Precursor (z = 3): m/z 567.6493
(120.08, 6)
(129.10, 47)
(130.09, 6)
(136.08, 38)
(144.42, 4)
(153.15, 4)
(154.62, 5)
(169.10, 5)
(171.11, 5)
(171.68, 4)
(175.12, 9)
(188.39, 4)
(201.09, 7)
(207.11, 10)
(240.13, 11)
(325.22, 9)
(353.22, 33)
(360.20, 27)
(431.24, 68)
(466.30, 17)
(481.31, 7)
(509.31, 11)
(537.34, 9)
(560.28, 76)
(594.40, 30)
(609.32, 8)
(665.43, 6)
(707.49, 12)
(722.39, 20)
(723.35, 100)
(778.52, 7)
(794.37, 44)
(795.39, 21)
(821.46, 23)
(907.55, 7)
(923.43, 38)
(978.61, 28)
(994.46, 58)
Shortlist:
  IKPAALIAEAYEAGQR, probability 0.99
Molecular formula: C76H125N21O23 | Precursor mass error: +0.2 ppm | Bond coverage: 10 of 15 | Protein's organism: Trichoplusia ni
Fragment matches: {"imm. Y": 136.08, "internal PA": 169.10, "y1": 175.12, "internal AE": 201.09, "internal PAA": 240.13, "internal PAAL": 353.22, "y3": 360.20, "y4": 431.24, "internal PAALI": 466.30, "b5": 481.31, "internal PAALIA": 537.34, "y5": 560.28, "b6": 594.40, "b7": 707.49, "y6": 723.35, "b8": 778.52, "y7": 794.37, "b9": 907.55, "y8": 923.43, "b10": 978.61, "y9": 994.46}

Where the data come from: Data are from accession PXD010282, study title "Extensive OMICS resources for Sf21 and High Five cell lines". Species in the dataset: Spodoptera frugiperda and Trichoplusia ni. The sample: strain: High Five; material: cells; extract: tryptic peptides, high pH reversed-phase prefractionated; method: MaxQuant Andromeda peak list, HCD FTMS. Protein digestion was performed with trypsin. The software merged each recognised isotope cluster into one peak at charge 1.